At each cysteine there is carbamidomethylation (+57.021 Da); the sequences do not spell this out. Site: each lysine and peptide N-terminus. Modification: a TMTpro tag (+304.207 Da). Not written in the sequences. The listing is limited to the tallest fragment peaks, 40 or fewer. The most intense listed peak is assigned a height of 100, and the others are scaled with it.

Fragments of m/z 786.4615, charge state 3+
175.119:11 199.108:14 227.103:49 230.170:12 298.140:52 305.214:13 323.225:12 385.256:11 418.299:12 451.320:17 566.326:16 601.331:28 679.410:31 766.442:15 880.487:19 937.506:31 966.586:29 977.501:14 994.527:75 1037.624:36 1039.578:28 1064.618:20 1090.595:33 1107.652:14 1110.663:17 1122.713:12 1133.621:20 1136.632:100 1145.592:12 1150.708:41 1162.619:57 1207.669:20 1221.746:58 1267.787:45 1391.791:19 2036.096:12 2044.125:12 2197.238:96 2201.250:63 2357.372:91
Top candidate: KNDALAPPLLDSEPLR [99%]
Formula: C93[13C]14H179N23[15N]4O31 | Monoisotopic mass: 2356.3611 Da | Intensity explained: 39% | From protein: Alpha-1,6-mannosyl-glycoprotein 2-beta-N-acetylglucosaminyltransferase (Mgat2, Q09326) | Location: 33-48 | Precursor neutral mass: 2356.363 Da | Residues whose order the peaks leave open: K1-D3, P8-D11, S12-E13, P14-L15
Identified fragments: 175.119 (y1) | 305.214 (tag ion) | 385.256 (y3) | 601.331 (y5) | 966.586 (b3) | 1037.624 (b4) | 1039.578 (y9) | 1122.713 (a5) | 1136.632 (y10) | 1150.708 (b5) | 1207.669 (y11) | 1221.746 (b6) | 1391.791 (y13) | 2357.372 (precursor)

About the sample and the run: The sample originates from Rattus norvegicus. Conditions of this sample: material: hippocampus; time: aged (70 weeks old at start); tmt mix: ethanol gavage and water gavage rats; fraction: 4. Peptides were generated by digestion with trypsin. The instrument used was Q Exactive HF.